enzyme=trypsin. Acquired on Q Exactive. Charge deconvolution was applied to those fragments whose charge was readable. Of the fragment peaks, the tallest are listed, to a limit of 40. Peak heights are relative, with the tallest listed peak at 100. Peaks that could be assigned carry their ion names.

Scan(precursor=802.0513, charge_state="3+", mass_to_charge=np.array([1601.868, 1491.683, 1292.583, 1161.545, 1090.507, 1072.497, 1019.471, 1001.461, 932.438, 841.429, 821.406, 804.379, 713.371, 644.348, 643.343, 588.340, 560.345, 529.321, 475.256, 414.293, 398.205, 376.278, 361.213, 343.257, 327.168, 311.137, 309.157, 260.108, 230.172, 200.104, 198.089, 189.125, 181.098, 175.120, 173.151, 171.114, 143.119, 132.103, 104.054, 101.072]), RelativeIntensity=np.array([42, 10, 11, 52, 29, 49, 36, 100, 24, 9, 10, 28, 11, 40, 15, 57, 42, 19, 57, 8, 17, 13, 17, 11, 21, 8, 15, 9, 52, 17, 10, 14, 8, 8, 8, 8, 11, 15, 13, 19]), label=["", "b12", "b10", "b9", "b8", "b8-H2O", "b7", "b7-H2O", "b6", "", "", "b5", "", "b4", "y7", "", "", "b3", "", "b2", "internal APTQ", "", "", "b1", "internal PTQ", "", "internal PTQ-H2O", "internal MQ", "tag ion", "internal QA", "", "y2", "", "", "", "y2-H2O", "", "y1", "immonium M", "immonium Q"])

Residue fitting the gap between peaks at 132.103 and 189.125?
The gap comes to 57.022. The residue that fits is glycine (G), residue mass 57.021.

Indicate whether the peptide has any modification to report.
Yes. Reportable: a TMT 6/10/11-plex tag on the N-terminus and carbamidomethylation on C5.

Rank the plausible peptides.
[TMT6plex]-LADDC[Carbamidomethyl]QSAAMQAGAAAPTQAGGL
Conf.: very high, 99%

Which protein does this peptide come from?
Hypothetical membrane associated protein (H16_A2637, Q0K8F2), residues 132 to 154.

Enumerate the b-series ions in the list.
b1, b2, b3, b4, b5, b6, b7, b8, b9, b10 and b12.